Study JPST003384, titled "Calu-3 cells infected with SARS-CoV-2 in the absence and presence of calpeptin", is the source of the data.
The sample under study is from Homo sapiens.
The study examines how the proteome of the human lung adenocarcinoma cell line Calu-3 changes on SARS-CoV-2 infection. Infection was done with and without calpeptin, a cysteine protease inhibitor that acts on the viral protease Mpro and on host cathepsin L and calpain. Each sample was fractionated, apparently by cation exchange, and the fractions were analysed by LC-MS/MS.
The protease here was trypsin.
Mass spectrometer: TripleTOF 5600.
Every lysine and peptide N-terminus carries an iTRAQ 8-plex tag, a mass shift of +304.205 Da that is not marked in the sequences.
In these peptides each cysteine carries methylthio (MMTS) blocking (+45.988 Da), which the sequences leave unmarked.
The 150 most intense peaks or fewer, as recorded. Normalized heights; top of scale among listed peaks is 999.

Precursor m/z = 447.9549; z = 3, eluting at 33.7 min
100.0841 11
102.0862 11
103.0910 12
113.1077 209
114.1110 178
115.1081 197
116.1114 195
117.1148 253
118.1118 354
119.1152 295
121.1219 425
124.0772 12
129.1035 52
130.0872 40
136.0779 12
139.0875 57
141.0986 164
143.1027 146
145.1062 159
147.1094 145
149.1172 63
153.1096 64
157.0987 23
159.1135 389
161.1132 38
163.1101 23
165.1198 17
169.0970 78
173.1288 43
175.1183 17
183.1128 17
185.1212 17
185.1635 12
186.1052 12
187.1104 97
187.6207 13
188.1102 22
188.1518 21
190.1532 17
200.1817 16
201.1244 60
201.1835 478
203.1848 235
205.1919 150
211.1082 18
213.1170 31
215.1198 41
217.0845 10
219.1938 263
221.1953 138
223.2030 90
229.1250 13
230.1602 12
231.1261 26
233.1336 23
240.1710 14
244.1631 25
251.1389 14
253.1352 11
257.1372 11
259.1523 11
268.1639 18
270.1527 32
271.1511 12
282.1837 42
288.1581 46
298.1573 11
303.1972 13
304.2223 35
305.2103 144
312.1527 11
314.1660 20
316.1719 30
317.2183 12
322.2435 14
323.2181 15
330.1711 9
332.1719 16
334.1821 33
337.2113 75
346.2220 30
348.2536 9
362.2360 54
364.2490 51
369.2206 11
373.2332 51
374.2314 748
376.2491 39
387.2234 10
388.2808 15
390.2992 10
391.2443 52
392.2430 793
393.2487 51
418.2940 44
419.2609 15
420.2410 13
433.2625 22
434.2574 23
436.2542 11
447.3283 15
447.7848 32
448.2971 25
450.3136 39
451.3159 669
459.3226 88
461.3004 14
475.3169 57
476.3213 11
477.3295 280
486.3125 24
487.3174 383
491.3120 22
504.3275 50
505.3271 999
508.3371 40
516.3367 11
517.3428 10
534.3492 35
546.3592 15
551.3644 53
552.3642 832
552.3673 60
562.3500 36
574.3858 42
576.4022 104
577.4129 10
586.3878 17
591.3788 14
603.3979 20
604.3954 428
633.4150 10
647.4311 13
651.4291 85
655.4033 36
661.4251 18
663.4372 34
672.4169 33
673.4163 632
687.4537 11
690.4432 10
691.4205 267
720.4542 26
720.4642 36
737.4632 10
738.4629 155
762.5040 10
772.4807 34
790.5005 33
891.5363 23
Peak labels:
113.1077: reporter
114.1110: reporter
115.1081: reporter
116.1114: reporter
117.1148: reporter
118.1118: reporter
119.1152: reporter
121.1219: reporter
173.1288: internal VT-CO
183.1128: internal VT-H2O
201.1244: internal VT
305.2103: cleaved tag
317.2183: y3-H2O++
364.2490: a1
387.2234: internal VSVT
392.2430: b1
393.2487: b1 iso1
451.3159: y1
477.3295: a2
487.3174: b2-H2O
505.3271: b2
534.3492: y2-H2O
552.3673: y2
576.4022: a3
586.3878: b3-H2O
604.3954: b3
633.4150: y3-H2O
651.4291: y3
673.4163: b4-H2O
691.4205: b4
720.4542: y4-H2O
738.4629: y4
762.5040: a5
772.4807: b5-H2O
790.5005: b5
891.5363: b6
Matches:
#1 SLVSVTK (prob. 0.99)
Modifications: only the fixed ones | Error: -4.5 ppm | Order taken from the database: none